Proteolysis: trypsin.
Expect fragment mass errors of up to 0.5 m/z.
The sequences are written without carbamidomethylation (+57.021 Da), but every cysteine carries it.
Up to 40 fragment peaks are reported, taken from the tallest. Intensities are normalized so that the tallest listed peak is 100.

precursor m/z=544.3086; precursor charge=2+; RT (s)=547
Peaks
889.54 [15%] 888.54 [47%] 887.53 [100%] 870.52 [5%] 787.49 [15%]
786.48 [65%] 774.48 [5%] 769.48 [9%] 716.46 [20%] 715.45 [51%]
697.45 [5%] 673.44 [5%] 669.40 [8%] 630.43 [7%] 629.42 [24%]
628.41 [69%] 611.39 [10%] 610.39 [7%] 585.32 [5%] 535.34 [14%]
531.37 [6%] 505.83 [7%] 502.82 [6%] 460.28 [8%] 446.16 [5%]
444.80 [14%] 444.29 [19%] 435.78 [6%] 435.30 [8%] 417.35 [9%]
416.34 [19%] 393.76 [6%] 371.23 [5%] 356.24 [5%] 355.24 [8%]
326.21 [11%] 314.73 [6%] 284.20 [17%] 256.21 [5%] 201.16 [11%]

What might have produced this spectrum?
1. SITASPDLKR [secure, 99%]

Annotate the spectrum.
201.16,b2
284.20,b3-H2O
314.73,y5^2+
355.24,b4-H2O
393.76,y7^2+
416.34,y3
435.30,y8-H2O^2+
444.29,y8^2+
460.28,b5
531.37,y4
535.34,prec-H2O^2+
610.39,y5-H2O
611.39,y5-NH3
628.41,y5
629.42,y5 M+1
697.45,y6-H2O
715.45,y6
716.46,y6 M+1
769.48,y7-NH3
786.48,y7
787.49,y7 M+1
870.52,y8-NH3
887.53,y8
888.54,y8 M+1